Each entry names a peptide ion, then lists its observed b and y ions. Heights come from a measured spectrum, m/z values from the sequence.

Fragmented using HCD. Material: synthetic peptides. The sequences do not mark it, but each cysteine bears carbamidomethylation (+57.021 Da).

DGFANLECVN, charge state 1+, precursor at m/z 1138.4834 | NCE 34
133.061 3 y1
173.056 3 b2
320.124 100 b3
391.161 45 b4
392.160 12 y3
505.204 50 b5
618.288 80 b6
747.331 18 b7
907.361 7 b8

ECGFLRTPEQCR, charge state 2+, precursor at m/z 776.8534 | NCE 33
175.119 65 y1
290.081 26 b2
335.150 15 y2
347.102 21 b3
463.208 57 y3
494.170 12 b4
530.272 5 y8^2
592.251 7 y4
607.254 6 b5
632.317 14 y10^2
689.304 87 y5
712.332 100 y11^2
763.356 28 b6
790.351 70 y6
864.403 13 b7
961.456 5 b8
1090.499 37 b9
1218.557 11 b10
1378.588 9 b11

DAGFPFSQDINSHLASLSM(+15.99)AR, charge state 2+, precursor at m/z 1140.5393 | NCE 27
175.119 4 y1
244.093 14 b3
391.161 11 b4
480.223 11 y4
488.214 7 b5
680.340 14 y6
751.377 21 y7
823.402 11 y15^2
864.461 14 y8
945.462 100 y17^2
1001.520 11 y9
1018.997 11 y18^2
1047.507 14 y19^2
1083.026 14 y20^2
1088.552 7 y10
1202.595 14 y11
1315.679 7 y12
1430.706 7 y13
1529.702 11 b14
1600.739 7 b15

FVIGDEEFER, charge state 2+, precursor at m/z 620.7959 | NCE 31
175.119 8 y1
247.144 46 b2
304.162 2 y2
360.228 1 b3
451.230 7 y3
497.727 5 y8^2
580.273 8 y4
709.315 20 y5
824.342 14 y6
881.364 86 y7
994.448 100 y8
1093.516 5 y9

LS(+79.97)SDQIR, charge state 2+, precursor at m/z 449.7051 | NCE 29
175.119 45 y1
266.148 3 y4^2
281.090 17 b2
288.203 26 y2
416.262 83 y3
531.289 55 y4
618.321 100 y5
785.319 42 y6